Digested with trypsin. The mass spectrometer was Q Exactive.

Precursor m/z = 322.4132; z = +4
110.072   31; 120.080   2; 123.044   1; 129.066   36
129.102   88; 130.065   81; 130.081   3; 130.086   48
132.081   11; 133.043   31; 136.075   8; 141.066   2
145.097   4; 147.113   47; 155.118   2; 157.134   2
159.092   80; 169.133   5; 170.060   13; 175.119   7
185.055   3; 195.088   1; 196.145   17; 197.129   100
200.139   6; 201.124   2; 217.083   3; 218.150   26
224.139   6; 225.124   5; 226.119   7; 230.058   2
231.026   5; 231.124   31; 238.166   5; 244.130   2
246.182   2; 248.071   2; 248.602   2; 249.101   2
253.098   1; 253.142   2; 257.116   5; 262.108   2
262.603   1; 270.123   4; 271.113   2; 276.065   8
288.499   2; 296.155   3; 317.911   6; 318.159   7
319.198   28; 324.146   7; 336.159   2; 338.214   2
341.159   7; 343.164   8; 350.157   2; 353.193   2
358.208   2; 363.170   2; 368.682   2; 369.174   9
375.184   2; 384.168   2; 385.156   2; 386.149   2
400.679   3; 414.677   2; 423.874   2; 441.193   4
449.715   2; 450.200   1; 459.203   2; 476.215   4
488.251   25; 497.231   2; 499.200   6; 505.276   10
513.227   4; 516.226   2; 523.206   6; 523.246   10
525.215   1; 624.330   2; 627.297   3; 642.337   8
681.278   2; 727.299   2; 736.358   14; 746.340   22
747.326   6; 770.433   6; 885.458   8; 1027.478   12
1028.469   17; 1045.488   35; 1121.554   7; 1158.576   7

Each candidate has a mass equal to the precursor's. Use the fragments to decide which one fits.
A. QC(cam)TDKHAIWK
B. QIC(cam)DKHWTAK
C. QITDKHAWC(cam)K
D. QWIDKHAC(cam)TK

Choice B, QIC(cam)DKHWTAK. Per candidate, the matched b and y ions number 2 for A, 11 for B, 4 for C and 2 for D.

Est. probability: 99%
Assignments:
  147.113 y1 +K
  218.150 y2 +A
  319.198 y3 +T
  505.276 y4 +W
  253.142 y4(2+)
  642.337 y5 +H
  770.433 y6 +K
  885.458 y7 +D
  1045.488 y8 +C(cam)
  523.246 y8(2+)
  1158.576 y9 +I
  129.102 y1-H2O
  130.086 y1-NH3
  200.139 y2-H2O
  201.124 y2-NH3
  488.251 y4-NH3
  624.330 y5-H2O
  1027.478 y8-H2O
  1028.469 y8-NH3
  224.139 b2-H2O
  225.124 b2-NH3
  384.168 b3-H2O
  385.156 b3-NH3
  499.200 b4-H2O
  627.297 b5-H2O
  476.215 b7-NH3(2+)
  317.911 p-H2O(4+)
  318.159 p-NH3(4+)
  244.130 internal-DK
  248.071 internal-C(cam)D-CO
  276.065 internal-C(cam)D
  324.146 internal-HW
  110.072 immonium H
  133.043 immonium C(cam)
  159.092 immonium W